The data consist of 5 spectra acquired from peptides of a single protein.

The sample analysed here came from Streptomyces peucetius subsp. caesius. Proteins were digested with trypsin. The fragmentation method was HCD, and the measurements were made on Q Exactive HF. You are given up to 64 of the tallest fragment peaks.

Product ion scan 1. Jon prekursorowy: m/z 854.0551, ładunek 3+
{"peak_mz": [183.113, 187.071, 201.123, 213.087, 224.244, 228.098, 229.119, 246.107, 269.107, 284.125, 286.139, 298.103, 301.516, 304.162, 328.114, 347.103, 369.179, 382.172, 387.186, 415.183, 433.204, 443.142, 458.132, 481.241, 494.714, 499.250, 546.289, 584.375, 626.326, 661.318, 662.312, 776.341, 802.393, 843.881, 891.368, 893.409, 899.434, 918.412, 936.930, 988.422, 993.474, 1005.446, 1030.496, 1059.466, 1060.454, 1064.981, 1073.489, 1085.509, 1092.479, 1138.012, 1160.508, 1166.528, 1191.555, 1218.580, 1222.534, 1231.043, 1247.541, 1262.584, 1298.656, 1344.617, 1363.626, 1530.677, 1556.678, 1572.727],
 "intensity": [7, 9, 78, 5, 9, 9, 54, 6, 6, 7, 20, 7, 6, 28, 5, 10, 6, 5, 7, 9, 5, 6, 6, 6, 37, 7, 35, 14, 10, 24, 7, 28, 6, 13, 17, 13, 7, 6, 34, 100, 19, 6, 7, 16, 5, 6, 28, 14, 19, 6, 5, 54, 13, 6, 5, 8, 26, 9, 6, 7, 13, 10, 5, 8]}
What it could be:
* VEGEC(cam)LSVRPADSTAPDDDLEER: 0.99
Fragment annotation: {"187.071": "internal EG", "201.123": "a2", "213.087": "internal PD", "229.119": "b2", "284.125": "internal PAD", "286.139": "b3", "304.162": "y2", "328.114": "internal PDD", "347.103": "internal GEC(cam)", "387.186": "a4", "415.183": "b4", "433.204": "y3", "443.142": "internal PDDD", "494.714": "y8²⁺", "546.289": "y4", "661.318": "y5", "776.341": "y6", "843.881": "y15²⁺", "891.368": "y7", "893.409": "y16²⁺", "936.930": "y17²⁺", "988.422": "y8", "993.474": "y18²⁺", "1030.496": "b9", "1059.466": "y9", "1064.981": "y19-NH3²⁺", "1073.489": "y19²⁺", "1138.012": "y20²⁺", "1160.508": "y10", "1166.528": "y21²⁺", "1222.534": "y22-NH3²⁺", "1231.043": "y22²⁺", "1247.541": "y11", "1572.727": "b15"}

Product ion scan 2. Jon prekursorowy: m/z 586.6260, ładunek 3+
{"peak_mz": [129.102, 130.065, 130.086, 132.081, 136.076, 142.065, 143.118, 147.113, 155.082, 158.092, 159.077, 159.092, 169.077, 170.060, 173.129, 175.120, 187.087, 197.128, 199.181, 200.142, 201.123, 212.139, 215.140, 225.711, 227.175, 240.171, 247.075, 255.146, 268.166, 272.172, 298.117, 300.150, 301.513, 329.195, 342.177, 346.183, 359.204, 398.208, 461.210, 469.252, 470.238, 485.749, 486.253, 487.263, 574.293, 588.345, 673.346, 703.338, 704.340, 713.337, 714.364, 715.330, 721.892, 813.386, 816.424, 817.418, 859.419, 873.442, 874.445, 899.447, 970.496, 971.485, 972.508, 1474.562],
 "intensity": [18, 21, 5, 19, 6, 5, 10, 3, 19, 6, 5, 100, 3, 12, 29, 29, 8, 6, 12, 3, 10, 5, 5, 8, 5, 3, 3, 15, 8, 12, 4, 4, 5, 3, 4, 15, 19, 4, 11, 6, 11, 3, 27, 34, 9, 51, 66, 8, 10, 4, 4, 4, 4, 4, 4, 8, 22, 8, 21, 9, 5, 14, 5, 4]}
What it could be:
* LLKDEDNAWWQSPR: 0.99
Fragment annotation: {"158.092": "y1-NH3", "159.092": "Imm-W", "175.120": "y1", "199.181": "a2", "227.175": "b2", "255.146": "y2-NH3", "272.172": "y2", "342.177": "y3-NH3", "359.204": "y3", "469.252": "y4-H2O", "470.238": "y4-NH3", "486.253": "internal LKDE", "487.263": "y4", "673.346": "y5", "714.364": "b6", "859.419": "y6", "899.447": "b8"}
Likely co-fragmented peptide: SLPGLEIDGNR, charge 2, m/z 585.81; its peaks: b2 201.123, y3 346.183, y4 461.210, y5 574.293, y6 703.338, y7 816.424, y8 873.442, y9 970.496

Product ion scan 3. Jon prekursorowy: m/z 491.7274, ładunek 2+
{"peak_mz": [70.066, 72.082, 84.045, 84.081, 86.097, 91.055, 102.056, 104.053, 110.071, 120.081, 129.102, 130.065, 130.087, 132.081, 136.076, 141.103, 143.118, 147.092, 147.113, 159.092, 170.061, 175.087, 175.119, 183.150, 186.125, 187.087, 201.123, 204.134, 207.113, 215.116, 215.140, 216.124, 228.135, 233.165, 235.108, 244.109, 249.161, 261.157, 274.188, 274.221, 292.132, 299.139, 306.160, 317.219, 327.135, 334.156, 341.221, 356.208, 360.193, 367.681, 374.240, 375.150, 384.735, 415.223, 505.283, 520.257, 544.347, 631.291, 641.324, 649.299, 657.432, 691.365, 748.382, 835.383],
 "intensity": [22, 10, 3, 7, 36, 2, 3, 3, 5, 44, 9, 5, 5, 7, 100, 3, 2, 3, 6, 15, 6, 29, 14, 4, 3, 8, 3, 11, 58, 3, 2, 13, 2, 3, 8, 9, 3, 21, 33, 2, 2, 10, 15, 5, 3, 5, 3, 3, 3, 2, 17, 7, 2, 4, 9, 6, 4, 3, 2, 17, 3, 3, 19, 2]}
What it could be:
* FWEMDVR: 0.99
Fragment annotation: {"72.082": "Imm-V", "84.045": "Imm-E-H2O", "102.056": "Imm-E", "104.053": "Imm-M", "120.081": "Imm-F", "159.092": "Imm-W", "175.119": "y1", "274.188": "y2", "306.160": "a2", "334.156": "b2", "520.257": "y4", "631.291": "y5-H2O", "649.299": "y5", "835.383": "y6"}
Likely co-fragmented peptide: AYGWMLGGK, charge 2, m/z 491.75; its peaks: y1 147.113, y2 204.134, b2 235.108, y3 261.157, b3 292.132, y4 374.240, y5 505.283, y6 691.365, y7 748.382

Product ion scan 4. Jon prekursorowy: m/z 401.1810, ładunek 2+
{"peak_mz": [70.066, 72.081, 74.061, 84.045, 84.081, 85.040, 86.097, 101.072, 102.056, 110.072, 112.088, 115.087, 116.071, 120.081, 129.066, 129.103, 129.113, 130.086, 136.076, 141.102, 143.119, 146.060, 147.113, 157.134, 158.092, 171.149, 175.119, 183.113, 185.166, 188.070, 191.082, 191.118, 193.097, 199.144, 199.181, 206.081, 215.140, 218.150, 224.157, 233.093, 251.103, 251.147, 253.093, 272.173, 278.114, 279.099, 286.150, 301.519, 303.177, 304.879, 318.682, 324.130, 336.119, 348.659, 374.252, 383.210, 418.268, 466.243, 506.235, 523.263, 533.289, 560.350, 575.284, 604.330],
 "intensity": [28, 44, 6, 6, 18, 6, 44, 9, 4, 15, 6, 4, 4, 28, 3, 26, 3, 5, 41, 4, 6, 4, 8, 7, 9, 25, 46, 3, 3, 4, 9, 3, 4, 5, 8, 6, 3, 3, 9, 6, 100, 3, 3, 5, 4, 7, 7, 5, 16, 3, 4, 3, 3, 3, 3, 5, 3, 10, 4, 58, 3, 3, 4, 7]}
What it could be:
* DYGYGAR: 0.85
Fragment annotation: {"101.072": "internal GA-CO", "112.088": "Imm-R-NH3", "129.066": "internal GA", "129.113": "Imm-R", "136.076": "Imm-Y", "158.092": "y1-NH3", "175.119": "y1", "251.103": "a2", "278.114": "internal GYG", "279.099": "b2", "286.150": "y3-NH3", "303.177": "y3", "336.119": "b3", "466.243": "y4", "506.235": "y5-NH3", "523.263": "y5"}

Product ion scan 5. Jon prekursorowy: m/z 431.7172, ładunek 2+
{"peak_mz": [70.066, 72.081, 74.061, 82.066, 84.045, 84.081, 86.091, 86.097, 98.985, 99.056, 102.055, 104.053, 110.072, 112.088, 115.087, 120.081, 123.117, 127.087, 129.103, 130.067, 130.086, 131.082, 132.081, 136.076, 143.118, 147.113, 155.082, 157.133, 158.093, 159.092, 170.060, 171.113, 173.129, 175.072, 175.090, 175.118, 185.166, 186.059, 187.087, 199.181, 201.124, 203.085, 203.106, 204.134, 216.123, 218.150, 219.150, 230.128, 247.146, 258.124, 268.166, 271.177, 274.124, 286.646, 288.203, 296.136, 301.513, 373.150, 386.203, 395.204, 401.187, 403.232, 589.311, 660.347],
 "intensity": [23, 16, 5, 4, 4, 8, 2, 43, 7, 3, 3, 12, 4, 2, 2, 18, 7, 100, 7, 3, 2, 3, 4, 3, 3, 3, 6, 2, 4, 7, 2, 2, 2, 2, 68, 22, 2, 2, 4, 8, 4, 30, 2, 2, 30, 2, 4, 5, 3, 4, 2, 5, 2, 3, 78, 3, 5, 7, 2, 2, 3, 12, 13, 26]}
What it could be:
* AMAWDLR: 0.99
Fragment annotation: {"86.097": "Imm-L/I", "104.053": "Imm-M", "112.088": "Imm-R-NH3", "158.093": "y1-NH3", "159.092": "Imm-W", "175.090": "a2", "175.118": "y1", "203.085": "b2", "230.128": "internal AW-CO", "258.124": "internal AW", "271.177": "y2-NH3", "274.124": "b3", "286.646": "y4-NH3²⁺", "288.203": "y2", "373.150": "internal AWD", "386.203": "y3-NH3", "403.232": "y3", "589.311": "y4", "660.347": "y5"}

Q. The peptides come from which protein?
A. Penicillin acylase family protein (OGH68_15010, A0ABY6I9K5).

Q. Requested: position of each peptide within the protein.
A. FWEMDVR (97-103), AMAWDLR (199-205), DYGYGAR (601-607), VEGECLSVRPADSTAPDDDLEER (705-727), LLKDEDNAWWQSPR (754-767).

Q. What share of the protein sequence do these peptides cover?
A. In residues: 58 of 932, or 6%.